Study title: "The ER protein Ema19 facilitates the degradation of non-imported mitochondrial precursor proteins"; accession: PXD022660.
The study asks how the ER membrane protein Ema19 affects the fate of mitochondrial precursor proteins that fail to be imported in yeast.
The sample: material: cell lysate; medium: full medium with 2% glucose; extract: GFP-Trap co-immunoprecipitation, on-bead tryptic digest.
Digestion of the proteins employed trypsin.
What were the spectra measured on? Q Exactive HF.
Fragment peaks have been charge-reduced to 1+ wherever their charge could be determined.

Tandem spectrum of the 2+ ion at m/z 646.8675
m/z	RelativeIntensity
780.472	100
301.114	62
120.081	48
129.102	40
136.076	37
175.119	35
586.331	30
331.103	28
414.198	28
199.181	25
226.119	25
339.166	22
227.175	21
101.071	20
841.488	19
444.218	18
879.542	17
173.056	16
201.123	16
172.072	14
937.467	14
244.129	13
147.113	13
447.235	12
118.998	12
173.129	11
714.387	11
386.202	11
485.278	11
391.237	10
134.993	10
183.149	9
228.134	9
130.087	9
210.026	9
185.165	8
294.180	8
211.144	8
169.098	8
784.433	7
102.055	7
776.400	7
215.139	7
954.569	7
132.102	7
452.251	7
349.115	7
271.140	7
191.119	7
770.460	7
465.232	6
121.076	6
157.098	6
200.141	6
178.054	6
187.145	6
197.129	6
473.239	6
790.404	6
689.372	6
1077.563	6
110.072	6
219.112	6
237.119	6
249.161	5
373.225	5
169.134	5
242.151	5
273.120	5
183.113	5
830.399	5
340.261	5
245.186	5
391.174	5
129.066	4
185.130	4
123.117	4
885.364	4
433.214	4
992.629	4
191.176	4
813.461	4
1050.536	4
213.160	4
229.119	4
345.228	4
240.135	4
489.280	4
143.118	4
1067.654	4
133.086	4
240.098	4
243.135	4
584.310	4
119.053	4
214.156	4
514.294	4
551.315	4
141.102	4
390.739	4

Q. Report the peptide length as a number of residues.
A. Length: 11 residues.

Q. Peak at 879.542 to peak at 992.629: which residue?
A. With a residue mass of 113.084, leucine or isoleucine (L/I) matches the gap of 113.087.

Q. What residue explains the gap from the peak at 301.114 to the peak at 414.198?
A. Taking the difference yields 113.084, in agreement with leucine or isoleucine (L/I), residue mass 113.084.

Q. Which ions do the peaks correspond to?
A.
101.07: imm. Q
102.06: imm. E
173.06: b1
175.12: y1
273.12: a2
301.11: b2
386.20: a3
390.74: y7(2+)
414.20: b3
780.47: y7
879.54: y8
992.63: y9

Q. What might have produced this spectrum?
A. (carb)-EQIVPILNAPR, highly likely, 90%

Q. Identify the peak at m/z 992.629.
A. The m/z 992.629 peak is y9, meaning the last 9 residues (IVPILNAPR), charge 1+.

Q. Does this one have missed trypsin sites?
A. Missed sites: 0.

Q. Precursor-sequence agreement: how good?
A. Using the theoretical m/z of 646.8697, one obtains an error of -3.4 ppm.

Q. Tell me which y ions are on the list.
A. y1, y7, y8 and y9.